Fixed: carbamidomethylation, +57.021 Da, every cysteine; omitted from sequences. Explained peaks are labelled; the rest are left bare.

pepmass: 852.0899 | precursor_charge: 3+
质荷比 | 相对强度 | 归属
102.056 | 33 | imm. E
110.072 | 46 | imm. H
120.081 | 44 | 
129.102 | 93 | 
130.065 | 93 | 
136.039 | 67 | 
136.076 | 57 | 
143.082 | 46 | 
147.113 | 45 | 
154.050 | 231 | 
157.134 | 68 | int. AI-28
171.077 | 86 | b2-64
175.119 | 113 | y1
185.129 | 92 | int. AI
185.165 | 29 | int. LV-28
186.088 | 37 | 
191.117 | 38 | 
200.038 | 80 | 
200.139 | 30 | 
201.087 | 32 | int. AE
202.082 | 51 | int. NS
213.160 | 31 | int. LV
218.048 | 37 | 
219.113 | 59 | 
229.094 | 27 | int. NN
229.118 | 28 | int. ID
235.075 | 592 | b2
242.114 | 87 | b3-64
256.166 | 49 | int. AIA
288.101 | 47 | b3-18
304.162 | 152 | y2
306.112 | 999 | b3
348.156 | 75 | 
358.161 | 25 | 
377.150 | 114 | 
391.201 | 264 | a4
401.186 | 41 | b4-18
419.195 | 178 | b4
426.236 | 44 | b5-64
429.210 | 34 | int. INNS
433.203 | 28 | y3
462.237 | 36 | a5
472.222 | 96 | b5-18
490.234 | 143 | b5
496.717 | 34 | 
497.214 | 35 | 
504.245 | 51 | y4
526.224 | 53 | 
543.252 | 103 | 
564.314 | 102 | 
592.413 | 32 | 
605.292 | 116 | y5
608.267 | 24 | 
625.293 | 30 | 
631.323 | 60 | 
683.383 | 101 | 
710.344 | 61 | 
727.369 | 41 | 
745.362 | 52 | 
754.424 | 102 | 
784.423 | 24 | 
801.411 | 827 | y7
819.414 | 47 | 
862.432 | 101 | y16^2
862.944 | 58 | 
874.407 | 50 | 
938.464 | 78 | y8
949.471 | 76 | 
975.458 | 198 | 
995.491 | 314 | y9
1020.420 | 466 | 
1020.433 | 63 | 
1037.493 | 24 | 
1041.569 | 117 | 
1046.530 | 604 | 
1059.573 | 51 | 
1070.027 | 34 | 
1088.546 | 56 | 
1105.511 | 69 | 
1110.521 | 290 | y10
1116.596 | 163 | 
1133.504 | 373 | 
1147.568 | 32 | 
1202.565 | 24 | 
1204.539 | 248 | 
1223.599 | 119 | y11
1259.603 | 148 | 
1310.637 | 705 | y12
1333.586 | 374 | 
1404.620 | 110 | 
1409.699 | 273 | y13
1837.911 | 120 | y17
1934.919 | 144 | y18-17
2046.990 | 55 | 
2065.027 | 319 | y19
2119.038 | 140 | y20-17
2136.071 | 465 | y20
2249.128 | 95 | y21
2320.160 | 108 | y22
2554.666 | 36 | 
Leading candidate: SM[Oxidation]AIAINNSNLVSIDGHPVTAEER (0.99)
Mods: oxidation on M2
Calculated mass: 2553.2493 Da
Precursor error: -0.6 ppm
Matched intensity: 58%
Bond coverage: 18 of 23
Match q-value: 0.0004
Species: Trypanosoma brucei
Neutral mass: 2553.248 Da
Order not fixed by the main ion series: S1-M2, I6-N7, S9-L11, P18-V19

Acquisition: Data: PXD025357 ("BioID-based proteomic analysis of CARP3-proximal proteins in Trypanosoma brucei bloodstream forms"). Taxonomy: Trypanosoma brucei. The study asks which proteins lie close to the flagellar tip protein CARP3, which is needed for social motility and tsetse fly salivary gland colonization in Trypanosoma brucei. Sample conditions: material: cells; time: bloodstream form. Proteins were proteolysed with trypsin. For these measurements the instrument was Q Exactive. Multiply charged fragments may be listed at their singly charged m/z, since the data were charge-deconvoluted.